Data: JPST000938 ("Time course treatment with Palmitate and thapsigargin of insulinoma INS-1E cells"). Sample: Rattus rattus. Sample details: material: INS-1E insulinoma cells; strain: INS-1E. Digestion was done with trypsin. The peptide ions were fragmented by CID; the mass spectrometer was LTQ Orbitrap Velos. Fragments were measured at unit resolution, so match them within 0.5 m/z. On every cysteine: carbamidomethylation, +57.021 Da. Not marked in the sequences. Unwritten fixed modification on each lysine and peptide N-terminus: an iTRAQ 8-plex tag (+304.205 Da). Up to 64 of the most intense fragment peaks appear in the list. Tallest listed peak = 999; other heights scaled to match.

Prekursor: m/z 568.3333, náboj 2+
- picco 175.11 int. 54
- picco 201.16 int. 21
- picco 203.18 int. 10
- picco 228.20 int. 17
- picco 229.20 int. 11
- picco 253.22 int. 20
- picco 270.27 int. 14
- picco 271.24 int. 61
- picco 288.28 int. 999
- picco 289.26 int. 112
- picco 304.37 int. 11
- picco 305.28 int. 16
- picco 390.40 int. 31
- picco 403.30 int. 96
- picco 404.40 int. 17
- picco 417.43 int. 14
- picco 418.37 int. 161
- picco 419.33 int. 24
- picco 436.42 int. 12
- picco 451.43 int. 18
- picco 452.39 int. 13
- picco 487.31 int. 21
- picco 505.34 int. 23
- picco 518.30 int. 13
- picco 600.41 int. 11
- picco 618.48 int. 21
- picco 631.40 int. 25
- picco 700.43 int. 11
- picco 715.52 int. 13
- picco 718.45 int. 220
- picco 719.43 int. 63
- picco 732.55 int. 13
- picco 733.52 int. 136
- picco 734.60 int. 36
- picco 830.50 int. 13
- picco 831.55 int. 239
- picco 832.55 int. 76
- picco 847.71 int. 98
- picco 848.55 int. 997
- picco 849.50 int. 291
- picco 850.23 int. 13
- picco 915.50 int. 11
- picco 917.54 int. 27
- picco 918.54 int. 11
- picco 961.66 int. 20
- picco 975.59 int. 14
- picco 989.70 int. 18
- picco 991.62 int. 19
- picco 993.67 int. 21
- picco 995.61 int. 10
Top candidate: ISLDDLR
ID confidence: weak
Not ruled out: ISIDDIR, very weak; LSLDDIR, very weak; ISLDDIR, very weak
Observed mass: 1134.652 Da
Marked peaks (top candidate): y1 = 175.11; y2-NH3 = 271.24; y2 = 288.28; a1 = 390.40; y3 = 403.30; y3 M+1 = 404.40; b1 = 418.37; b1 M+1 = 419.33; b2-H2O = 487.31; b2 = 505.34; b3 = 618.48; y5 = 631.40; y6 = 718.45; y6 M+1 = 719.43; b4 = 733.52; b4 M+1 = 734.60; b5-NH3 = 831.55; b5-NH3 M+1 = 832.55; b5 = 848.55; b5 M+1 = 849.50; b6 = 961.66